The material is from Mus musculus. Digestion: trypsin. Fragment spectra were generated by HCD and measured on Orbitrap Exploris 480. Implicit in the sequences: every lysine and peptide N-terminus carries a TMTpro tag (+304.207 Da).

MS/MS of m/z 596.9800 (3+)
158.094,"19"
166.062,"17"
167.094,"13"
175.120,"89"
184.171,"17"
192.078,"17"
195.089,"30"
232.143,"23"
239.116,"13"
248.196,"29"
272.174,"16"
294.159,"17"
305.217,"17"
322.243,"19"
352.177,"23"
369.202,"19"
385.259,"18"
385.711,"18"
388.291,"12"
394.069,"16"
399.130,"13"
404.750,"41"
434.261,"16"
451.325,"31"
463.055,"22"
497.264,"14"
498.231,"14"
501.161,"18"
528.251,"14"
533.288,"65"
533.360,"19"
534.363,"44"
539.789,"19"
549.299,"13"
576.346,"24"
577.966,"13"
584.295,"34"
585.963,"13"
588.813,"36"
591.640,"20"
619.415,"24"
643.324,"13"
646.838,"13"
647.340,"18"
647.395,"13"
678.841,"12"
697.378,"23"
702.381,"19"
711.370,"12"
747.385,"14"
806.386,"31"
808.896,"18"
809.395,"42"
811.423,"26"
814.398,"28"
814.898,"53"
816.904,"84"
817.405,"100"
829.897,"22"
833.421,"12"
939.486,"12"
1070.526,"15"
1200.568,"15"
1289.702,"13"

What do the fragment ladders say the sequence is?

The precursor has m/z 596.9800 and charge 3+, which gives a neutral mass of 1787.918 Da.

Take water plus a proton (19.018) as the start and read the y series from the C-terminus:
y1 175.120: +156.102 = R
y2 232.143: +57.023 = G
y3 369.202: +137.059 = H
y4 497.264: +128.062 = Q
y5 584.295: +87.031 = S
y6 697.378: +113.083 = L/I
y7 811.423: +114.045 = N
y8 939.486: +128.063 = Q
y9 1070.526: +131.040 = M
Beyond the last y ion, up to the whole peptide (MH+): 718.40 = an unassigned stretch

Result: [718.40]MQNLSQHGR, incomplete where a mass is shown. Any L could be I.

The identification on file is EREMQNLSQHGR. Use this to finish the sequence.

[TMTpro]-ERE accounts for the 718.40 gap (calc. 718.393).
Calculated mass 1787.902 Da; observed 1787.918 Da.

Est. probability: 99%
Annotated peaks: y(1)-NH3 158.094, y(1) 175.120, y(2) 232.143, whole tag 305.217, y(3)-NH3 352.177, y(3) 369.202, b(1) 434.261, y(4) 497.264, y(5) 584.295, b(8)^2+ 646.838, b(8)^2+ iso1 647.340, y(6) 697.378, b(3)-NH3 702.381, y(7) 811.423, b(4)-NH3 833.421, y(8) 939.486, y(9) 1070.526